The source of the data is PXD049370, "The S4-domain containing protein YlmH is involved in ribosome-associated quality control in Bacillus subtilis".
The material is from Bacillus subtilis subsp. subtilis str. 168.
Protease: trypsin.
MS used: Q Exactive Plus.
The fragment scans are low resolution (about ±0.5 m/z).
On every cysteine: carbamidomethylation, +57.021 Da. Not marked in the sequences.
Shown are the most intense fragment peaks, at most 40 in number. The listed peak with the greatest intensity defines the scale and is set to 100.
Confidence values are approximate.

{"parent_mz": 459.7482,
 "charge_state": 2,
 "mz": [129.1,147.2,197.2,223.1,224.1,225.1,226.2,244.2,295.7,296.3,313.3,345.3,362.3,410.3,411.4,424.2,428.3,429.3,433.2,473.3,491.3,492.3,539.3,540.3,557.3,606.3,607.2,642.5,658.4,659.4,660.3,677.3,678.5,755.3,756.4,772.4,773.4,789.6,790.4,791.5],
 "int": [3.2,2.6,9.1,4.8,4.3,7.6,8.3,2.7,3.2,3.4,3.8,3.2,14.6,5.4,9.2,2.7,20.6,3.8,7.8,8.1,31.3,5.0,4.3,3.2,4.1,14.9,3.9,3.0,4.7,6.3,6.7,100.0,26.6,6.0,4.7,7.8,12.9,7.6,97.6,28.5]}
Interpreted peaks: {"y1 +K": 147.2, "y3 +TN": 362.3, "y4 +E": 491.3, "y5 +D": 606.3, "y6 +A": 677.3, "y7 +L": 790.4, "b3 +KLA": 313.3, "b4 +D": 428.3, "b5 +E": 557.3, "b6 +T": 658.4, "y1-H2O": 129.1, "y2-NH3": 244.2, "y3-NH3": 345.3, "y4-H2O": 473.3, "y6-H2O": 659.4, "y6-NH3": 660.3, "y7-NH3": 773.4, "b3-NH3": 296.3, "b4-H2O": 410.3, "b4-NH3": 411.4, "b5-H2O": 539.3, "b7-NH3": 755.3, "b4 isotope": 429.3, "y4 isotope": 492.3, "y5 isotope": 607.2, "y6 isotope": 678.5, "y7 isotope": 791.5}
Peptide matches:
- KLADETNK, high
Modified residues: none | Formula: C38H67N11O15 | Error: +0.0 ppm | Explained intensity: 85% | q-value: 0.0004 | From protein: Putative methyl-accepting chemotaxis protein YoaH (yoaH, C0SP89) | Species: Bacillus subtilis